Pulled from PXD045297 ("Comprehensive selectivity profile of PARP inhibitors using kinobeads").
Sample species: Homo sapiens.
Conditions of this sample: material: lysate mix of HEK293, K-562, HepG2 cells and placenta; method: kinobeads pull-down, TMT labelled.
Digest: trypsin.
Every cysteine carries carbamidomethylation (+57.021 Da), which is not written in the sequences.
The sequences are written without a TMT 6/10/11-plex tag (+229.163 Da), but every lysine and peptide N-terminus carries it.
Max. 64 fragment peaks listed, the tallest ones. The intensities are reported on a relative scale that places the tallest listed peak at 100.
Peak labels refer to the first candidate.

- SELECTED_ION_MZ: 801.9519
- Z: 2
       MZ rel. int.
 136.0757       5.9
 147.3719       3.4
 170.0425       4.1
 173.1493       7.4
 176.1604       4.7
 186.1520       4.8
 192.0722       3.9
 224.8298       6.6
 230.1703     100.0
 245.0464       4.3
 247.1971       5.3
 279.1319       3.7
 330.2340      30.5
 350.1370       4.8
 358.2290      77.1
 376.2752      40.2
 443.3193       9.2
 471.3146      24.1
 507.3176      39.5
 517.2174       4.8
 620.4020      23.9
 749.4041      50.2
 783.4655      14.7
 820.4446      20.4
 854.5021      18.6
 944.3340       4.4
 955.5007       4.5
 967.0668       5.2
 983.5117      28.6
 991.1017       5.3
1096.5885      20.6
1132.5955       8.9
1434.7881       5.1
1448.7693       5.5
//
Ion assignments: 376.2752 [y1 +K], 507.3176 [y2 +M], 620.4020 [y3 +I], 783.4655 [y4 +Y], 854.5021 [y5 +A], 1132.5955 [y7 +YD], 358.2290 [b1 +Q], 471.3146 [b2 +I], 749.4041 [b4 +YD], 820.4446 [b5 +A], 983.5117 [b6 +Y], 1096.5885 [b7 +I], 330.2340 [a1], 443.3193 [a2], 350.1370 [int. YDA], 136.0757 [imm Y], 230.1703 [tag ion]
First choice: QIYDAYIMK
P(correct): 99%
Modified residues: only the fixed ones
Elemental formula: C69[13C]8H121N13[15N]2O19S
Precursor error: -0.0 ppm
Intensity explained: 86%
Organism: Homo sapiens
Stretches of unproven order: Y3-D4